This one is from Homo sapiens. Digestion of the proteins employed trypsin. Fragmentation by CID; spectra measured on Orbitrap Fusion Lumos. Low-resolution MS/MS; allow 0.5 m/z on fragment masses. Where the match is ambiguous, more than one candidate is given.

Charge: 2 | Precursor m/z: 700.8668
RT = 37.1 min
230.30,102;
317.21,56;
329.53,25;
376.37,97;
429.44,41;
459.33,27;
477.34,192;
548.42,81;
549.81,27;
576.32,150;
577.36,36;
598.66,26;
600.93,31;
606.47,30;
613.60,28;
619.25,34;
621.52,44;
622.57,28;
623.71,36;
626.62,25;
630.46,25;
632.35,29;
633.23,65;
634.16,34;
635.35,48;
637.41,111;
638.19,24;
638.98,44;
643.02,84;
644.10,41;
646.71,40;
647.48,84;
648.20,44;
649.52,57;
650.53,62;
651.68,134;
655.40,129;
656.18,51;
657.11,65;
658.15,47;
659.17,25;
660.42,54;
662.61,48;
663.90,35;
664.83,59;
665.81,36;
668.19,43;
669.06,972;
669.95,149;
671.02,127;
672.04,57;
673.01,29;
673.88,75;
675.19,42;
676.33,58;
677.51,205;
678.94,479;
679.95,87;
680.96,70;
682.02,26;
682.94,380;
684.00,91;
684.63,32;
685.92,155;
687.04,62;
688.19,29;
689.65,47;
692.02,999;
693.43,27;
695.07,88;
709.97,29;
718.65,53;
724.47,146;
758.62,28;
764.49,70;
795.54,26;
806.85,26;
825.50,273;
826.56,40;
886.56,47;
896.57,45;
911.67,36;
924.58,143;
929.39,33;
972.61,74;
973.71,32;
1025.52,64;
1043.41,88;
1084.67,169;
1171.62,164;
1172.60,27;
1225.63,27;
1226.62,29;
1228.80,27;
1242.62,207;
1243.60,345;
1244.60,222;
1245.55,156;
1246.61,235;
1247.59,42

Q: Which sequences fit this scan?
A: [+229.1629]-SC[+57.0215]VTSC[+57.0215]TK[+229.1629]
Estimated probability: 99%
Other contenders: none found

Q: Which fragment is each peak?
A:
prec-H2O²⁺	692.02
y5	825.50
b4	677.51
b2 or y2	477.34
y7	1084.67
b3	576.32
y4	724.47
y6	924.58
y3	637.41
y1	376.37
a3	548.42
b5	764.49
b7	1025.52
b1	317.21
y5 13C	826.56
b3 13C	577.36

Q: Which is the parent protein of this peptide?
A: Ewing's tumor-associated antigen 1 (ETAA1, Q9NY74), residues 355 to 362.

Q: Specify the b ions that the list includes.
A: b1, b3, b4, b5 and b7.